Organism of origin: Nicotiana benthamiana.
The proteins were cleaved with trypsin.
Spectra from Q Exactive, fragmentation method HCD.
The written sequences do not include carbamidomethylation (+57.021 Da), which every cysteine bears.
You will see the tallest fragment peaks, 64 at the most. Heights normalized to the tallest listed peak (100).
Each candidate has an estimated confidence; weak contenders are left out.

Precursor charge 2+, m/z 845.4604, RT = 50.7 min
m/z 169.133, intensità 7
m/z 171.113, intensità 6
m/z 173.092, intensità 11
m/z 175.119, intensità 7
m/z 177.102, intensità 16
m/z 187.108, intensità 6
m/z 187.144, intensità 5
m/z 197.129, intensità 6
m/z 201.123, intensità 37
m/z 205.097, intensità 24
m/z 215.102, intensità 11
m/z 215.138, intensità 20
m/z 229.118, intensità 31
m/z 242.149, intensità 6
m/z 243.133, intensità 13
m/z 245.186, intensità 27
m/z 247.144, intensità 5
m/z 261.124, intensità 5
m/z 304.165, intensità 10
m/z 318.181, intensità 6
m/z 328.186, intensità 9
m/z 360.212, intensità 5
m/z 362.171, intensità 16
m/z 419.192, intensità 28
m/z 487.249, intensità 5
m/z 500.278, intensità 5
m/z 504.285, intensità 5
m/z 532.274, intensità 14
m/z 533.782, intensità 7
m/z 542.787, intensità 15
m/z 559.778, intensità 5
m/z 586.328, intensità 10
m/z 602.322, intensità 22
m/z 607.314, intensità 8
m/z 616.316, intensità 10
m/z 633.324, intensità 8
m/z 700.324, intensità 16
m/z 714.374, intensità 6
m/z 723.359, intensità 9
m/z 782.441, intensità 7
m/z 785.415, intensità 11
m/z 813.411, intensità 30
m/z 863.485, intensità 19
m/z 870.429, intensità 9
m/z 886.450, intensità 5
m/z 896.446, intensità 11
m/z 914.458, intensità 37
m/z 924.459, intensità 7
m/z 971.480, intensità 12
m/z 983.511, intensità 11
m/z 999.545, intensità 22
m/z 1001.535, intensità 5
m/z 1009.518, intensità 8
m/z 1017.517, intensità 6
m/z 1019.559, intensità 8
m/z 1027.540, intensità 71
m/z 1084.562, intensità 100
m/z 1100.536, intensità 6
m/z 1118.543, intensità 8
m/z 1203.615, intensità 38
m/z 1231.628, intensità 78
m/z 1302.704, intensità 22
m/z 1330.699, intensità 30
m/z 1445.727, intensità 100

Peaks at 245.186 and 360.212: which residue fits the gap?
The peaks are 115.026 apart, matching aspartate (D) with residue mass 115.027.

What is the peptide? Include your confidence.
LEGERDITLGFVDLL
Certainty: 0.99

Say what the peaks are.
b13 1445.727
b10 1084.562
b11 1231.628
b9 1027.540
b8 914.458
int(DI-CO) 201.123
int(DI) 229.118
b7 813.411
b12 1330.699
int(GFVD) 419.192
y2 245.186
int(GF) 205.097
a12 1302.704
a9 999.545
a2 215.138
int(FVD) 362.171
int(GF-CO) 177.102
b6 700.324
b10++ 542.787
b2 243.133
int(VD) 215.102
b8-H2O 896.446
a7 785.415
b11++ 616.316
int(GFV) 304.165
b13++ 723.359
int(VDL) 328.186
b11-H2O++ 607.314
b10-H2O++ 533.782
int(LG) 171.113
int(VD-CO) 187.108
int(LGF) 318.181
int(FV) 247.144
y3 360.212

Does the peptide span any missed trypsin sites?
1 missed: after R5.

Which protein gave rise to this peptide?
Ribulose bisphosphate carboxylase large chain (rbcL, Q3C1J4, Nicotiana sylvestris), residues 335 to 349 (not unique: other genes encoding it, 1).

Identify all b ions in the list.
b2, b6, b7, b8, b9, b10, b11, b12 and b13.

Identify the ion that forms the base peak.
mz=1445.727; ion=b13; description=the first 13 residues (LEGERDITLGFVD), charge 1+